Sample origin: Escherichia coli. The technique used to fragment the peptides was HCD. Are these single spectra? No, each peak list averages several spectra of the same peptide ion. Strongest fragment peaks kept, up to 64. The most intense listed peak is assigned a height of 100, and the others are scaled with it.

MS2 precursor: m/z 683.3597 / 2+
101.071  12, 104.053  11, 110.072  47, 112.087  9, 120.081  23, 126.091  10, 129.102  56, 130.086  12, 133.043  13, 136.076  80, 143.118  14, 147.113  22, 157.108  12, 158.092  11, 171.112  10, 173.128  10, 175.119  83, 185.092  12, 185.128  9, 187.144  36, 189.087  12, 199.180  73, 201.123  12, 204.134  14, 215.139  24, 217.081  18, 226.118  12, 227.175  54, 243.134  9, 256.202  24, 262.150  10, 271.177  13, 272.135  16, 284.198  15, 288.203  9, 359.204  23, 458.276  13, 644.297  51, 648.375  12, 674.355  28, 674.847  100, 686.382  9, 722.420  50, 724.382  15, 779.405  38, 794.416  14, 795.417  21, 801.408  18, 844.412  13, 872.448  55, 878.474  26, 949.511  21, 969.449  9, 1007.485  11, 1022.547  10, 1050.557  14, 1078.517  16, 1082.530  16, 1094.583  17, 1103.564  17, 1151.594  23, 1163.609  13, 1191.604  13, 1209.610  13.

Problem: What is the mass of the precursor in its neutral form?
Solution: Neutral mass: 1364.705 Da; formula: (m/z − 1.00728) × 2.

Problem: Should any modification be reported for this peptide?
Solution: None.

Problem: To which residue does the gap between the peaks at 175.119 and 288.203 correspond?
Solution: The interval measures 113.084 and matches leucine or isoleucine (L/I), residue mass 113.084.

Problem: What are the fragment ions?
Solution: y1 at 175.119 | y2 at 288.203 | y6 at 722.420 | y10 at 1094.583 | y11 at 1209.610 | b2 at 272.135 | b6 at 644.297 | b8 at 844.412 | b9 at 1007.485 | b10 at 1078.517 | b11 at 1191.604 | y1-18 at 157.108 | y1-17 at 158.092 | y2-17 at 271.177 | a11 at 1163.609 | prec-18(2+) at 674.355 | prec-17(2+) at 674.847 | R-17 immonium at 112.087 | Y immonium at 136.076

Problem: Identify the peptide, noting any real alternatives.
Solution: RDSGLDISYALR
Confidence in the match: 0.99
Not ruled out: nothing close